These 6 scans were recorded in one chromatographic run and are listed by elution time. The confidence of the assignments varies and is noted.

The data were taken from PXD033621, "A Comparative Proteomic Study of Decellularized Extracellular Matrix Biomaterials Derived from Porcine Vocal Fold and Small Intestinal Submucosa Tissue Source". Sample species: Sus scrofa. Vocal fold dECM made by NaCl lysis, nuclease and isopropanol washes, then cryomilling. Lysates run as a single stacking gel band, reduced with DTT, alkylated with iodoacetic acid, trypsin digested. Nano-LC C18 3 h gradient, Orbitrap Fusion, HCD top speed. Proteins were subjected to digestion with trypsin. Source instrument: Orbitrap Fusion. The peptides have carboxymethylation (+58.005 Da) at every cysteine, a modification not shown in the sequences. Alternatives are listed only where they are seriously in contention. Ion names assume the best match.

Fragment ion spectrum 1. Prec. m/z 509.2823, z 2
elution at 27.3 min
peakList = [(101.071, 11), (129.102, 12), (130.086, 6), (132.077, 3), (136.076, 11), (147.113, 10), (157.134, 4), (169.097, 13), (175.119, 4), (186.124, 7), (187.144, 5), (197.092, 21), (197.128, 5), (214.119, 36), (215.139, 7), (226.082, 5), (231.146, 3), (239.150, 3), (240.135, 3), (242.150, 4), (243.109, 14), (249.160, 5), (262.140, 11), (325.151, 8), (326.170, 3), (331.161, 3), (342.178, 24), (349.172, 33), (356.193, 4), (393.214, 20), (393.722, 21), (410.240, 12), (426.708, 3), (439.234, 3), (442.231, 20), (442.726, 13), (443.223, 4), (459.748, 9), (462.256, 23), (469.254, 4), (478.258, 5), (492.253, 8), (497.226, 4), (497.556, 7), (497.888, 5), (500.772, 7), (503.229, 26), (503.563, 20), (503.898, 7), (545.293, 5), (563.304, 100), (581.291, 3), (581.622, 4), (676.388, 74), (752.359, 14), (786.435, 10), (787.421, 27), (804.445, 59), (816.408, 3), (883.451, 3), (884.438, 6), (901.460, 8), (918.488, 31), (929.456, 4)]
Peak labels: 147.113 y1 | 262.140 y2 | 349.172 y3 | 462.256 y4 | 563.304 y5 | 676.388 y6 | 804.445 y7 | 918.488 y8 | 459.748 y8^2 | 214.119 b2 | 342.178 b3 | 129.102 y1-H2O | 130.086 y1-NH3 | 331.161 y3-H2O | 545.293 y5-H2O | 786.435 y7-H2O | 787.421 y7-NH3 | 393.722 y7-H2O^2 | 901.460 y8-NH3 | 197.092 b2-NH3 | 325.151 b3-NH3 | 186.124 a2 | 500.772 parent-NH3^2 | 187.144 internal IT-CO | 197.128 internal IT-H2O | 215.139 internal IT | 242.150 internal QI | 243.109 internal NQ | 356.193 internal NQI | 101.071 imm Q
Likeliest peptide: VNQITLSDK, 99%
PTMs: none | Order not fixed by the main ion series: none

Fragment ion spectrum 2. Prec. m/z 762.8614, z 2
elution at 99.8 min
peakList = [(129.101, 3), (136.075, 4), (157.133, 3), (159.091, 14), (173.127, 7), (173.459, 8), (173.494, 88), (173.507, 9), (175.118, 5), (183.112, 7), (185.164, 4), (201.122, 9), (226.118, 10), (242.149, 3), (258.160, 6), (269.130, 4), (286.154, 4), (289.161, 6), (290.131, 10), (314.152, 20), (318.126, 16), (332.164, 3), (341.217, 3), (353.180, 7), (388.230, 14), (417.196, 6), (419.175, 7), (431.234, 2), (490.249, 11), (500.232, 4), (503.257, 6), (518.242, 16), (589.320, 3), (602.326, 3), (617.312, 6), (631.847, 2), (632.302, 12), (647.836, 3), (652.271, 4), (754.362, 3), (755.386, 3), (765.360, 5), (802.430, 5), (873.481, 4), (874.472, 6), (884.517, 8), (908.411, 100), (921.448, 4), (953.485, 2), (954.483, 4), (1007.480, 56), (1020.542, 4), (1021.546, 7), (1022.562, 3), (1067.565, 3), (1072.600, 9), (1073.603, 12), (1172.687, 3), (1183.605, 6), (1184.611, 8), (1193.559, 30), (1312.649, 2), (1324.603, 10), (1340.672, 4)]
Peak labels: 175.118 y1 | 289.161 y3 | 388.230 y4 | 503.257 y5 | 632.302 y6 | 908.411 y8 | 1007.480 y9 | 1193.559 y10 | 1324.603 y11 | 201.122 b2 | 332.164 b3 | 518.242 b4 | 617.312 b5 | 183.112 b2-H2O | 314.152 b3-H2O | 500.232 b4-H2O | 173.127 a2 | 490.249 a4 | 589.320 a5 | 258.160 internal WV-CO | 286.154 internal WV | 290.131 internal MW-CO | 318.126 internal MW | 417.196 internal MWV | 419.175 internal TMW | 159.091 imm W
Likeliest peptide: VTMWVFEEDVGGR, 99%
PTMs: none | Order not fixed by the main ion series: V1-T2, F6-E7

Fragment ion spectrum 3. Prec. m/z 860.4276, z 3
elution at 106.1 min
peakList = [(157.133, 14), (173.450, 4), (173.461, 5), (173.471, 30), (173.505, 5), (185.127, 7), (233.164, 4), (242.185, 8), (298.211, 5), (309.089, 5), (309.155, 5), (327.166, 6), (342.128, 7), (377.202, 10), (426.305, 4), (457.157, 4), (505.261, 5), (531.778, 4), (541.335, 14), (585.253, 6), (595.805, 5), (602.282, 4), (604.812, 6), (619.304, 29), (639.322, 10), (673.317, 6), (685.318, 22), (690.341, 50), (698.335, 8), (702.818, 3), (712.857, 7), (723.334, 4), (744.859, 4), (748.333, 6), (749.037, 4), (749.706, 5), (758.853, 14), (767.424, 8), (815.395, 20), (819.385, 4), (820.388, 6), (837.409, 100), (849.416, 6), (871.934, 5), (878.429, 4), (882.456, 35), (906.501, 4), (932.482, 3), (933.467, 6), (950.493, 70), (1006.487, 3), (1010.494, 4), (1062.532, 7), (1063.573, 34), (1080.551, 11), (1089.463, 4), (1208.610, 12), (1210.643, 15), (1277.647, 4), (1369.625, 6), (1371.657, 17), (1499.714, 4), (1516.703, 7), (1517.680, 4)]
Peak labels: 377.202 y3 | 505.261 y4 | 619.304 y5 | 690.341 y6 | 837.409 y7 | 950.493 y8 | 1063.573 y9 | 1210.643 y10 | 1371.657 y11 | 1499.714 y12 | 849.416 y14^2 | 185.127 b2 | 298.211 b3 | 426.305 b4 | 541.335 b5 | 767.424 b7 | 882.456 b8 | 1080.551 b10 | 1208.610 b11 | 604.812 b11^2 | 1369.625 b12 | 685.318 b12^2 | 1516.703 b13 | 758.853 b13^2 | 815.395 b14^2 | 871.934 b15^2 | 602.282 y5-NH3 | 673.317 y6-NH3 | 820.388 y7-NH3 | 932.482 y8-H2O | 933.467 y8-NH3 | 1062.532 b10-H2O | 531.778 b10-H2O^2 | 595.805 b11-H2O^2 | 157.133 a2 | 242.185 internal LK | 309.089 internal CF | 309.155 internal PTQ-H2O | 327.166 internal PTQ | 342.128 internal DPE | 457.157 internal DPED | 748.333 internal PTQCFL
Likeliest peptide: AILKDPEDPTQCFLLFANQTEK, 99%
PTMs: only the fixed ones | Order not fixed by the main ion series: A1-I2, P6-E7, P9-T10, T20-K22

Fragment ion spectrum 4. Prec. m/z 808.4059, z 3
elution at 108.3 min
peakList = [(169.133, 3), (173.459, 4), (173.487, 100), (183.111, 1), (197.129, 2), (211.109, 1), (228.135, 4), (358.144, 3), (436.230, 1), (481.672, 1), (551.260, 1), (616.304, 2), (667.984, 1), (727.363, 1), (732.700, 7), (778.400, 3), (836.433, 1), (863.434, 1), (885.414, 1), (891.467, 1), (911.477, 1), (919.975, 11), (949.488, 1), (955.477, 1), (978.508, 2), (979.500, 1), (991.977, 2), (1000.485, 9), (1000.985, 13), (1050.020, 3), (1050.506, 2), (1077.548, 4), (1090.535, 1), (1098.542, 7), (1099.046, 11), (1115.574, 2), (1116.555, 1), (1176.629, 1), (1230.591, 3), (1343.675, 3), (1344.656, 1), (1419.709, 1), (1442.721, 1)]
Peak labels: 436.230 y3 | 551.260 y4 | 891.467 y7 | 978.508 y8 | 1115.574 y9 | 1230.591 y10 | 1343.675 y11 | 919.975 y16^2 | 1000.485 y17^2 | 1050.020 y18^2 | 1098.542 y19^2 | 732.700 y19^3 | 228.135 b2 | 991.977 y17-NH3^2 | 211.109 b2-NH3 | 358.144 internal PVC | 1000.985 y17^2+i | 1099.046 y19^2+i
Likeliest peptide: INPVCPADLVIDHSIQVDFNR, 99%
PTMs: only the fixed ones | Order not fixed by the main ion series: I1-N2, P6-V10, I15-V17, F19-R21

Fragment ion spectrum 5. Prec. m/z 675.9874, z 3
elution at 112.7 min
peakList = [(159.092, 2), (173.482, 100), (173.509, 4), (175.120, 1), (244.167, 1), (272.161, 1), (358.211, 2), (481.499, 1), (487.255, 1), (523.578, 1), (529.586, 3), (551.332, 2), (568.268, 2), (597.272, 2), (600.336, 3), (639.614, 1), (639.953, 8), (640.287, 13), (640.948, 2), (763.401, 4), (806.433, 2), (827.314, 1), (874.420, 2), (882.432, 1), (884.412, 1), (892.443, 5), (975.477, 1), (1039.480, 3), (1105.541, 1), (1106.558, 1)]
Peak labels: 244.167 y2 | 358.211 y3 | 487.255 y4 | 600.336 y5 | 763.401 y6 | 892.443 y7 | 1039.480 y8 | 272.161 b3 | 975.477 y8-CH4SO | 568.268 y9-NH3^2 | 159.092 imm W
Likeliest peptide: GITWGEETLM(ox)EYLENPK, 90%
PTMs: oxidation on M10 | Order not fixed by the main ion series: G1-T3, W4-L9, P16-K17

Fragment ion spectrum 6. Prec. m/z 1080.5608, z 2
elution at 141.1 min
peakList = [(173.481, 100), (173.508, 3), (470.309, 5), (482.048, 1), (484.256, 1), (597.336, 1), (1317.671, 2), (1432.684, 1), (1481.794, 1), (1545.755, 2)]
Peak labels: 470.309 y4 | 1317.671 y11 | 1432.684 y12 | 1545.755 y13 | 484.256 b4-H2O | 597.336 b5-H2O
Likeliest peptide: TLWTILDGTDQM(ox)WLPVVR, 60% or other, 40%